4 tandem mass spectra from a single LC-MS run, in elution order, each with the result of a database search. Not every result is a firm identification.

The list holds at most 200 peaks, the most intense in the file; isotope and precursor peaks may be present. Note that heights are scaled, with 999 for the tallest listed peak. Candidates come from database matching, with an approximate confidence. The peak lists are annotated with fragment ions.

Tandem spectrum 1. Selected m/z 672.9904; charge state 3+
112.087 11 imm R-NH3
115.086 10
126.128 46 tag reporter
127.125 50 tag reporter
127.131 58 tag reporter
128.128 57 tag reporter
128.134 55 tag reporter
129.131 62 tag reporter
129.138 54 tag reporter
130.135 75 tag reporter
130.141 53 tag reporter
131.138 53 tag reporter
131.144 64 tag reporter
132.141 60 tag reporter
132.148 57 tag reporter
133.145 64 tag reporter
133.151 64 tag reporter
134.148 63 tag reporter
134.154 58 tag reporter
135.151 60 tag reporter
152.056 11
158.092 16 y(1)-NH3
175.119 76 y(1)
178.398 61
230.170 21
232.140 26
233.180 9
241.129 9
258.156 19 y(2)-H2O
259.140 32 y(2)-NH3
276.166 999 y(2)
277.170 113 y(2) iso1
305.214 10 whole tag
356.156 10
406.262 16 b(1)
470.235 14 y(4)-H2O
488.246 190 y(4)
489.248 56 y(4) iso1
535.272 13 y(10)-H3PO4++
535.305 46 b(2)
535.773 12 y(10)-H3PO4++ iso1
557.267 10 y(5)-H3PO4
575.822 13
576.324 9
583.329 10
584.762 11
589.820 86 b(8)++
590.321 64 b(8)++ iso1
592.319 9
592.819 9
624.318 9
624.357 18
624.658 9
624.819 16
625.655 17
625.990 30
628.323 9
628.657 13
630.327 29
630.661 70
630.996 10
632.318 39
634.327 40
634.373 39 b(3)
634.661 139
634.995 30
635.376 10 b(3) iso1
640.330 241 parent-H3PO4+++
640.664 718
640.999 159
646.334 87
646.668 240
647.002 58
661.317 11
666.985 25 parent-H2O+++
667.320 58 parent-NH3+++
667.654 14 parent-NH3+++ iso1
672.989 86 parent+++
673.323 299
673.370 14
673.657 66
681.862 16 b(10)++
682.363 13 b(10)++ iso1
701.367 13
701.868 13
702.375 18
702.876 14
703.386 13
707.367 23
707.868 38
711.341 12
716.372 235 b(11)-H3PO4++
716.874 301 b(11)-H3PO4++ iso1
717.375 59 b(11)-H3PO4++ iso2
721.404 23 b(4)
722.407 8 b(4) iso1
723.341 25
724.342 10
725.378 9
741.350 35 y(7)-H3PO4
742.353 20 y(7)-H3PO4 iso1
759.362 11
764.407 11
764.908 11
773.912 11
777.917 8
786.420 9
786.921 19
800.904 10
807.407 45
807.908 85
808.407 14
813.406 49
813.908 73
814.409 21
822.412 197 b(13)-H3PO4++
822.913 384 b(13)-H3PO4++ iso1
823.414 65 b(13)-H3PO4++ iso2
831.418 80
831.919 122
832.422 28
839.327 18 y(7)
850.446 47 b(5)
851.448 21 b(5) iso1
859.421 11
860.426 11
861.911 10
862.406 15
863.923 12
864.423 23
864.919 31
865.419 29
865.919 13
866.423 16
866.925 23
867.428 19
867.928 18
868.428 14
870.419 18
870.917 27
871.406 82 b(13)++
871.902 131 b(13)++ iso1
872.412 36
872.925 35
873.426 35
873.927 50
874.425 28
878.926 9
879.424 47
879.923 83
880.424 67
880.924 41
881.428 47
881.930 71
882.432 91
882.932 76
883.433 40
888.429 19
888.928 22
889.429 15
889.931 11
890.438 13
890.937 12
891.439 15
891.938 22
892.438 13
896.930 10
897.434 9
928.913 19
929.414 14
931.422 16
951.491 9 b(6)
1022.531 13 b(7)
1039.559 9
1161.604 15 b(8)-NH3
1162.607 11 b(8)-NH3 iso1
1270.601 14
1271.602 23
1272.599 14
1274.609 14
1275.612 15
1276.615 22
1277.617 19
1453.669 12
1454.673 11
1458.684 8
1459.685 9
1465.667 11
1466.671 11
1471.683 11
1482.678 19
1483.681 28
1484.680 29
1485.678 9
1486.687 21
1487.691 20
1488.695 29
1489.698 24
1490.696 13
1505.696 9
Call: [TMTpro]-TEVSETARPSS[Phospho]PDTR (98%)
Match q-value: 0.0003 | From protein: Zinc finger BED domain-containing protein 4 (ZBED4, O75132) | Residues: 614-628 | Species: Homo sapiens | Observed mass: 2015.949 Da

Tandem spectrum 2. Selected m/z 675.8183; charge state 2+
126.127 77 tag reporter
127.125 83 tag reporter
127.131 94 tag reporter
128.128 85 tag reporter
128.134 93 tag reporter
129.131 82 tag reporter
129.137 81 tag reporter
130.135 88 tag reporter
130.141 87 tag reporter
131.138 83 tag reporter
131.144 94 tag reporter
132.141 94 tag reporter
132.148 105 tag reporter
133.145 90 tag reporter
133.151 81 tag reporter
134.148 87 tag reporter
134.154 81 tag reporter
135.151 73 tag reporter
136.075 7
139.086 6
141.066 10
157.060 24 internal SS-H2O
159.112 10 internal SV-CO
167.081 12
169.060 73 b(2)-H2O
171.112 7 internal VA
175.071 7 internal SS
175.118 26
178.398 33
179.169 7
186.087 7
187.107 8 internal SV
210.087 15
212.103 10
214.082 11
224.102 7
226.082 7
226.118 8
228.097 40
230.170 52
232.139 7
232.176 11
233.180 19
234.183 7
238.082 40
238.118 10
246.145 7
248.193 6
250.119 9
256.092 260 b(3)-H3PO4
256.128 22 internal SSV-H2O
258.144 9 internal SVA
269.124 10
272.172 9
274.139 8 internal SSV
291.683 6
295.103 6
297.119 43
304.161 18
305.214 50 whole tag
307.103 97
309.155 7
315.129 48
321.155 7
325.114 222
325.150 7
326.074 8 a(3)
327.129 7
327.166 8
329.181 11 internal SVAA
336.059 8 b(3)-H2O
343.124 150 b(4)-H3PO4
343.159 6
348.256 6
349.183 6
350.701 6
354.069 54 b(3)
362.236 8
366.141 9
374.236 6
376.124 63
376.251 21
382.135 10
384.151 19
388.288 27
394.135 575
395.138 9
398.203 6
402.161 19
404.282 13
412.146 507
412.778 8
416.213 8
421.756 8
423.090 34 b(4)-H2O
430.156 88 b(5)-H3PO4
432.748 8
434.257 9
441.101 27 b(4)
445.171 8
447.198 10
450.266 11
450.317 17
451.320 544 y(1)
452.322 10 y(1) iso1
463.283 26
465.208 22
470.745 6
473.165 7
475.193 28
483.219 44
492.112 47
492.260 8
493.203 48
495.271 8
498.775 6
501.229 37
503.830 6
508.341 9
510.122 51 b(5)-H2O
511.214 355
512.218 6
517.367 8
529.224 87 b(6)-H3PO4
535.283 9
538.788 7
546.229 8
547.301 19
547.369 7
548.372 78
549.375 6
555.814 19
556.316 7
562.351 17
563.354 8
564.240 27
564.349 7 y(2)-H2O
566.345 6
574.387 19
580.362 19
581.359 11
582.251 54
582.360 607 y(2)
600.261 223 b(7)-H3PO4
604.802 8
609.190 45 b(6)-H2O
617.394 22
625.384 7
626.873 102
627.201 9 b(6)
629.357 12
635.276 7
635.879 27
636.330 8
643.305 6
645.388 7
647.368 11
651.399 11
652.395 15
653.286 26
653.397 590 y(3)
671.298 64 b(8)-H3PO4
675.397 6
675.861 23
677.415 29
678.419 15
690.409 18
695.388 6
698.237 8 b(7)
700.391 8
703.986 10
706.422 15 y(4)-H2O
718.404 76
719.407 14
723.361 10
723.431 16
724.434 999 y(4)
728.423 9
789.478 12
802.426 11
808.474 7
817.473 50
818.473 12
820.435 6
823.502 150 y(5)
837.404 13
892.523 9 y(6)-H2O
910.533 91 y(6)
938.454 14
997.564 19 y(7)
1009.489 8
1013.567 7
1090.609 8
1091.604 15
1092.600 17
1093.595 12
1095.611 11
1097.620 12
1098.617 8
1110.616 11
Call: [Acetyl]-SGS[Phospho]SSVAAMK[TMTpro] (60%) or [Acetyl]-S[Phospho]GSSSVAAMK[TMTpro] (40%)
The fragments leave the site open.
From protein: Guanine nucleotide-binding protein G(I)/G(S)/G(O) subunit gamma-5 (GNG5, P63218) | Residues: 2-11 | Species: Homo sapiens | Observed mass: 1349.622 Da

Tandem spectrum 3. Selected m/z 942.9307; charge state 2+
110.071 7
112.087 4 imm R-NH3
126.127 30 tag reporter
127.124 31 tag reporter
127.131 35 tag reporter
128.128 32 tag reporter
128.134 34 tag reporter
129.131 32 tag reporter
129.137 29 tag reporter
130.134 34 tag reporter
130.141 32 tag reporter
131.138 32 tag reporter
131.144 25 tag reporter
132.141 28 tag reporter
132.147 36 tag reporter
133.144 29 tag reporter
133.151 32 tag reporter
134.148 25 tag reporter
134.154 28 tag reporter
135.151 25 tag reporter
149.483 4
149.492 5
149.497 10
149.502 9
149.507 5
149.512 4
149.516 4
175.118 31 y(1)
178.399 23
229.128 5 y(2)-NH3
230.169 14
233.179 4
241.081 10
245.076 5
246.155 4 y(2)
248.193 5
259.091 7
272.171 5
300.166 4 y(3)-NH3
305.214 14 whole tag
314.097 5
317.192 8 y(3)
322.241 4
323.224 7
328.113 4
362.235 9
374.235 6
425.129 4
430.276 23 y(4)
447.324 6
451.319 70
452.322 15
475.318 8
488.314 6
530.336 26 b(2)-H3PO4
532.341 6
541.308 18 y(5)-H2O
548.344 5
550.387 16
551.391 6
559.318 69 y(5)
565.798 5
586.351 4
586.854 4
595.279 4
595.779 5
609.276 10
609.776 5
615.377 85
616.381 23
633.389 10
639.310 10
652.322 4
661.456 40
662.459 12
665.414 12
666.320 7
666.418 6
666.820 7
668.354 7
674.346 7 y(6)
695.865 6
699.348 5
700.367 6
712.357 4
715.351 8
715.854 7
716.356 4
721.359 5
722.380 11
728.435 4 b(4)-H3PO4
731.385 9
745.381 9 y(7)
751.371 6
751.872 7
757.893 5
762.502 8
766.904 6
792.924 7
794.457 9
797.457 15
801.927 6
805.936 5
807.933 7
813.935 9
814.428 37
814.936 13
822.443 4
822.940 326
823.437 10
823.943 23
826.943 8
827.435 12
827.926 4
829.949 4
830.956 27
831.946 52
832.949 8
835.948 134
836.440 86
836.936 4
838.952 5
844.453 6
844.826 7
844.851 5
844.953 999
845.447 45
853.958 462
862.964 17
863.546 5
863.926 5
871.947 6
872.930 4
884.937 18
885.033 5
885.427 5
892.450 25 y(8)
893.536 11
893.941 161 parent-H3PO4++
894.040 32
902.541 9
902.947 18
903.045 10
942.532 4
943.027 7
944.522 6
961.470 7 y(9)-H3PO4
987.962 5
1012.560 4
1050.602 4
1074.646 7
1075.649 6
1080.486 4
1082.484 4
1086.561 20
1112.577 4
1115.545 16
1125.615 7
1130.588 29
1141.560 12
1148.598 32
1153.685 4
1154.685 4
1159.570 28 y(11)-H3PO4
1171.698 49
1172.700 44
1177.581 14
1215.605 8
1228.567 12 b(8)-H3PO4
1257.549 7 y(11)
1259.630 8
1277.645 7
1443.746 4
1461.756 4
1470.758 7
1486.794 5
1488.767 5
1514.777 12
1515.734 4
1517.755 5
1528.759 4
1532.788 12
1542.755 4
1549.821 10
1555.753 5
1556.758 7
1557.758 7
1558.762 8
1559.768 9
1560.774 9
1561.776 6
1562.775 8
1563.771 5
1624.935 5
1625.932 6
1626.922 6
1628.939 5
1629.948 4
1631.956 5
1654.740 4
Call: [TMTpro]-S[Phospho]RPTS[Phospho]FADELAAR (70%) or [TMTpro]-S[Phospho]RPT[Phospho]SFADELAAR (20%)
The fragments leave the site open.
Observed mass: 1883.847 Da

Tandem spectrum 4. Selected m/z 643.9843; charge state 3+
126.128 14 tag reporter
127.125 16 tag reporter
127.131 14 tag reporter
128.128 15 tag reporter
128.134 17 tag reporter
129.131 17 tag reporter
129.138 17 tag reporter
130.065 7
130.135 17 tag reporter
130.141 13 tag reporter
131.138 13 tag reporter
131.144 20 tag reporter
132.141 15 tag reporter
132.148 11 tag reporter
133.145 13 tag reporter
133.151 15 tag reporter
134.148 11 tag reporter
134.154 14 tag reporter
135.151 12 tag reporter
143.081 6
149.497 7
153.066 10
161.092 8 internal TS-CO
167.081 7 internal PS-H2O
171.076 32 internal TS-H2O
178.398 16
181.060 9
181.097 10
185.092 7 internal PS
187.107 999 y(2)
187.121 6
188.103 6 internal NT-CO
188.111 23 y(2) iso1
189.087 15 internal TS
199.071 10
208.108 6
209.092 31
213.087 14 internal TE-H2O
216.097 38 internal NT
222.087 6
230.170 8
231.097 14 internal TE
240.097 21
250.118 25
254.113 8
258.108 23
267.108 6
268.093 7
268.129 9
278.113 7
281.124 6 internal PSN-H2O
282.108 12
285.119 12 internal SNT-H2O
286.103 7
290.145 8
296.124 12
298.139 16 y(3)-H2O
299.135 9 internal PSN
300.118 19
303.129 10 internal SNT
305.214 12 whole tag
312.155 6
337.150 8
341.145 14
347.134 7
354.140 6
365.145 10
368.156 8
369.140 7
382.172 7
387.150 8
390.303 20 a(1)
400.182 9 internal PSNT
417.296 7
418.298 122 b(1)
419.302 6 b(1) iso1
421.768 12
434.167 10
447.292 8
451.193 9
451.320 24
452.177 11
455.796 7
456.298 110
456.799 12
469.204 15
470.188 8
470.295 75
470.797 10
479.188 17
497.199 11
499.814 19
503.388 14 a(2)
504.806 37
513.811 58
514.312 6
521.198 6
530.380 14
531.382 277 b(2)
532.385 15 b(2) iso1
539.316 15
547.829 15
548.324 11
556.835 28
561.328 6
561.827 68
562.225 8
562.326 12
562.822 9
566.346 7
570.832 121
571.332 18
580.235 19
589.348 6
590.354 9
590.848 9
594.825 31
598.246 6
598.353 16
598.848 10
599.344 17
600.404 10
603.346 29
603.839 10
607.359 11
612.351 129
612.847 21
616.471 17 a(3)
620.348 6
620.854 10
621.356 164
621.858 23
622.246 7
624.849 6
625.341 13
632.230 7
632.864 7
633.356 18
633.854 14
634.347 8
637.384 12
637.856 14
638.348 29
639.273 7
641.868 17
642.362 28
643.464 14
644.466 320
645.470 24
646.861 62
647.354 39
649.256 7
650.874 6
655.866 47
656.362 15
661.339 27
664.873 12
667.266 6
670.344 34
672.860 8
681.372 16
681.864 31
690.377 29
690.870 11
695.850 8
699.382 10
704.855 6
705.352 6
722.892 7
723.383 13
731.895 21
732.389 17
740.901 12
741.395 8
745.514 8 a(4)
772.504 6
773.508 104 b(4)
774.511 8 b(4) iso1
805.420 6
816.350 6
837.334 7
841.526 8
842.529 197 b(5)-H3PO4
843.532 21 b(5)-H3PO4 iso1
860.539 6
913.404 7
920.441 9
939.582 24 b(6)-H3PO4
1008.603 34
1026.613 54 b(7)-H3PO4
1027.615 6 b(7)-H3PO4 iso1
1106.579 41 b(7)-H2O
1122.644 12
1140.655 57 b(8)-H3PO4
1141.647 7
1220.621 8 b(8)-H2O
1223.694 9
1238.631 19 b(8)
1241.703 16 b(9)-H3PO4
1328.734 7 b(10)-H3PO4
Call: [TMTpro]-LIIES[Phospho]PSNTSSTEPA (99%)
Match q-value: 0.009 | From protein: Coilin (COIL, P38432) | Residues: 562-576 | Species: Homo sapiens | Observed mass: 1928.931 Da

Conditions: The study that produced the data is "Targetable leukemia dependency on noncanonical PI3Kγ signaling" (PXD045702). The sample was prepared from Homo sapiens. Urea lysis, reduction/alkylation, LysC/trypsin digestion, TMTpro-18plex labelling, Fe-NTA phosphopeptide enrichment (mini-phos), StageTip desalting; nanoLC on Accucore C18 column, Orbitrap Fusion Lumos with FAIMSpro, high-resolution MS2. Experimental condition: extract: phosphopeptide enrichment (Fe-NTA). Proteolysis was carried out with trypsin. The instrument was Orbitrap Fusion Lumos, and the fragmentation method was HCD.